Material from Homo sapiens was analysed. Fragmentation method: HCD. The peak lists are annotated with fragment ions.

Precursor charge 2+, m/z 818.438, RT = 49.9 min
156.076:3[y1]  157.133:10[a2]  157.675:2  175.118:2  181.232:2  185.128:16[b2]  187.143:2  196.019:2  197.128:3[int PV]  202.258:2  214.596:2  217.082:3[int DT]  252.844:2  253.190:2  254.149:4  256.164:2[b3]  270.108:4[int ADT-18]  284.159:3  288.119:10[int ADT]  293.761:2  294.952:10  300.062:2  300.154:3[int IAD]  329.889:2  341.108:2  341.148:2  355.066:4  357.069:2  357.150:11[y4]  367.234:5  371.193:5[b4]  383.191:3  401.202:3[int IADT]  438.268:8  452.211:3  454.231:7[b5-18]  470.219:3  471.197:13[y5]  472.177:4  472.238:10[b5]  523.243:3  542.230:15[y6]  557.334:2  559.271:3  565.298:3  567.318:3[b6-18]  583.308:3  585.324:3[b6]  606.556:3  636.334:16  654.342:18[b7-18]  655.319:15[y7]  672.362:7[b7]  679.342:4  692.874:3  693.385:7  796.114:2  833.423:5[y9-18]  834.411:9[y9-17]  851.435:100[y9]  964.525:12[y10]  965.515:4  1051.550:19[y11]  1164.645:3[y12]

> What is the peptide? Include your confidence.
AIADTLSIPVIANGGSH
Probability: 99%

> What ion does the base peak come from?
m/z 851.435 is labelled y9, which refers to the last 9 residues (PVIANGGSH), charge 1+.